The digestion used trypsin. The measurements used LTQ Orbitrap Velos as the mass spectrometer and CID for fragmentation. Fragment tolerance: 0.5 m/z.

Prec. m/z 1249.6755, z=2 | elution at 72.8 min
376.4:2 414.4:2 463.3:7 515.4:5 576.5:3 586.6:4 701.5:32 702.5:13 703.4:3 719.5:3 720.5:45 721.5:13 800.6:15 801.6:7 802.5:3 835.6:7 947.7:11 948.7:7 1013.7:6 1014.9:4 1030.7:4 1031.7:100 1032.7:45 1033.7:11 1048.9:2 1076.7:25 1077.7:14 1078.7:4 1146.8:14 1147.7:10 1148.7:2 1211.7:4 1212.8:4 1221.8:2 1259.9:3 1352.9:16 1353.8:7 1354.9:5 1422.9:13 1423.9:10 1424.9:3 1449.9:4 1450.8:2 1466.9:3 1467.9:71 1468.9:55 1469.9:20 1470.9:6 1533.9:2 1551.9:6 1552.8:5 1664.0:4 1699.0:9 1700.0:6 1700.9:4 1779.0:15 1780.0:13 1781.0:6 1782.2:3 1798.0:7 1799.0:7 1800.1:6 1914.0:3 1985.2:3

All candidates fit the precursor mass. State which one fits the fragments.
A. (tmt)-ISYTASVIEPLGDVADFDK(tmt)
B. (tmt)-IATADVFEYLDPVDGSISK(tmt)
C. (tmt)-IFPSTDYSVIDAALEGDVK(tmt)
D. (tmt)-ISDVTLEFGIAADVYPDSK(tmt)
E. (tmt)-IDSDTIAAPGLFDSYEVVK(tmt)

Result: B, (tmt)-IATADVFEYLDPVDGSISK(tmt). Matched b and y ions: 2 for A, 24 for B, 7 for C, 3 for D and 3 for E.

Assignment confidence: near certain, 99%
Fragment matches:
376.4  y1
414.4  b2
463.3  y2
515.4  b3
576.5  y3
586.6  b4
701.5  b5
702.5  b5 isotope
720.5  y5
721.5  y5 isotope
800.6  b6
801.6  b6 isotope
835.6  y6
947.7  b7
948.7  b7 isotope
1013.7  y8-18
1014.9  y8-18 isotope
1031.7  y8
1032.7  y8 isotope
1076.7  b8
1077.7  b8 isotope
1146.8  y9
1147.7  y9 isotope
1211.7  a9
1221.8  b9-18
1259.9  y10
1352.9  b10
1353.8  b10 isotope
1422.9  y11
1423.9  y11 isotope
1449.9  b11-18
1450.8  b11-18 isotope
1467.9  b11
1468.9  b11 isotope
1533.9  y12-18
1551.9  y12
1552.8  y12 isotope
1664.0  b13
1699.0  y13
1700.0  y13 isotope
1779.0  b14
1798.0  y14
1799.0  y14 isotope